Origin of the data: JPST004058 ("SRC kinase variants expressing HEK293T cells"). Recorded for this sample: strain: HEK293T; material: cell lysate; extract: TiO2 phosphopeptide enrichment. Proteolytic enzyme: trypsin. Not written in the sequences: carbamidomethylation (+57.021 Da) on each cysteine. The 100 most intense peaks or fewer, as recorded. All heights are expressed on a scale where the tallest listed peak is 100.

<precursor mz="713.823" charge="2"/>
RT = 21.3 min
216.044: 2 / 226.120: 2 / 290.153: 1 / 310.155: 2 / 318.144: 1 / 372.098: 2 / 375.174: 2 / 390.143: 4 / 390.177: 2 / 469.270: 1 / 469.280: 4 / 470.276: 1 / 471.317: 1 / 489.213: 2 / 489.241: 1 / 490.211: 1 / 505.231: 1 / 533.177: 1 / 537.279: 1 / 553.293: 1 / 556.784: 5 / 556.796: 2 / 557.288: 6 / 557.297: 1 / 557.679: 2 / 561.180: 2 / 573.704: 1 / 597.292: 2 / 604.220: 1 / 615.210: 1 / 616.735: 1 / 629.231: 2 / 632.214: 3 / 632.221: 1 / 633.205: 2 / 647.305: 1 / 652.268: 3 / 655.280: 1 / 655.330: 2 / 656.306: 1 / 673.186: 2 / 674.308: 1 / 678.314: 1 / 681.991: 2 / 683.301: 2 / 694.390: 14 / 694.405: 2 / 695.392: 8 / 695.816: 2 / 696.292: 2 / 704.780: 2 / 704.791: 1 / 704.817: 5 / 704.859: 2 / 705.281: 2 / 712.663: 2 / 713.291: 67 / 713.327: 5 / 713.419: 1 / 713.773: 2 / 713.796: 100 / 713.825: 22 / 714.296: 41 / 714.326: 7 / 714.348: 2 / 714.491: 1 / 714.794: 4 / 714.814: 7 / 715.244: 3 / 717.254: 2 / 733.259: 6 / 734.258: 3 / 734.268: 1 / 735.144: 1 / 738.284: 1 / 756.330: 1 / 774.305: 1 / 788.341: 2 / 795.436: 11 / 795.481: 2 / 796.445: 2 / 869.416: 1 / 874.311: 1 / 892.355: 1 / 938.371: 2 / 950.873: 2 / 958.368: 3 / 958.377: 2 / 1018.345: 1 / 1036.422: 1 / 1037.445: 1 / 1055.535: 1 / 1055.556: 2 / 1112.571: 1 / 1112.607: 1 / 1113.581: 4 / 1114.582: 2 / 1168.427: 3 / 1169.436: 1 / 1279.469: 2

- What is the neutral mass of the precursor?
  First m/z − 1.00728, then × 2: 1425.631 Da.

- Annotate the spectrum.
  469.280 -> y4+, 694.390 -> y6+, 795.436 -> y7+, 1055.556 -> y9+, 1112.571 -> y10+, 556.796 -> y10++, 678.314 -> y11++, 372.098 -> b3+, 632.214 -> b5+, 733.259 -> b6+, 958.368 -> b8+, 604.220 -> a5+, 704.817 -> precursor-H2O++, 713.825 -> precursor++, 318.144 -> internal-GPY, 561.180 -> internal-Y(+79.97)GPY, 216.044 -> immonium Y(ph), 557.297 -> y10++ isotope, 695.392 -> y6+ isotope, 714.326 -> precursor++ isotope, 734.258 -> b6+ isotope, 734.268 -> b6+ isotope, 796.445 -> y7+ isotope

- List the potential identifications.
  AY(+79.97)GPYTPQPQPK (firm, 99%)

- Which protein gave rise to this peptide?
  Forkhead box protein C1 (FOXC1, Q12948), residues 63 to 74.

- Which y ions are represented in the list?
  y4, y6, y7, y9, y10 and y11.

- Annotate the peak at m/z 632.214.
  The peak at m/z 632.214 is the ion b5+, which here means the first 5 residues (AYGPY), charge 1+.